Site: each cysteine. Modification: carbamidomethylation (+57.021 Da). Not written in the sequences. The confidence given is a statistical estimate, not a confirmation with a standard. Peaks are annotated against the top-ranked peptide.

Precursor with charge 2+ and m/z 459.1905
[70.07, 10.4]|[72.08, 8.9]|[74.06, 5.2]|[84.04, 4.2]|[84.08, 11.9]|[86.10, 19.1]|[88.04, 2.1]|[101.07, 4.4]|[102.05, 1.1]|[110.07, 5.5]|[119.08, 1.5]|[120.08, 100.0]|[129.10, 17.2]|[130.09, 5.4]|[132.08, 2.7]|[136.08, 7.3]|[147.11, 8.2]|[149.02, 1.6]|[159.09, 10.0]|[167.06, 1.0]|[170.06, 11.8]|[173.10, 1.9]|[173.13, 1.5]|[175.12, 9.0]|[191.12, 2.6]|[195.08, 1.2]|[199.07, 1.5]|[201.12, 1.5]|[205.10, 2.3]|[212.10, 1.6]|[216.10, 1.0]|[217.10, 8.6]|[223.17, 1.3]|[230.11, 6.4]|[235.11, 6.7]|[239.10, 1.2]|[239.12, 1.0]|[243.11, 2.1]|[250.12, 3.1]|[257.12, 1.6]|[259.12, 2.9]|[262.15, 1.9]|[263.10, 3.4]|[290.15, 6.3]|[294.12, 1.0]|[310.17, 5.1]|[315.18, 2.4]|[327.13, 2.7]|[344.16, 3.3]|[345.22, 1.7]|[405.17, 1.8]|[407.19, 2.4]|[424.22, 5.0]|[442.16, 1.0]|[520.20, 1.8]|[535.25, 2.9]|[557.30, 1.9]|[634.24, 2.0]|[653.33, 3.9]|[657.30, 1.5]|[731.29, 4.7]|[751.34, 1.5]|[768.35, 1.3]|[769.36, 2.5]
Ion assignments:
* 175.12 = y1
* 290.15 = y2
* 405.17 = y3
* 520.20 = y4
* 634.24 = y5
* 731.29 = y6
* 70.07 = imm(P)
* 88.04 = imm(D)
* 159.09 = imm(W)
Suggested sequence: WPNDDDR (high, 90%)
Molecular formula: C38H52N12O15; Calculated monoisotopic mass: 916.3675 Da; Backbone bonds with an ion: 6 of 6; Observed mass: 916.366 Da

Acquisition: Sampled organism(s): Schistosoma mansoni. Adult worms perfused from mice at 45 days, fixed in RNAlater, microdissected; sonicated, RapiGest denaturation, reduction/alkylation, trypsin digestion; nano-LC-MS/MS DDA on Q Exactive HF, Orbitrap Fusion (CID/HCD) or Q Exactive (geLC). Sample details: material: male head; time: adult, 45 days after mouse infection; sex: male. The proteins were cleaved with trypsin.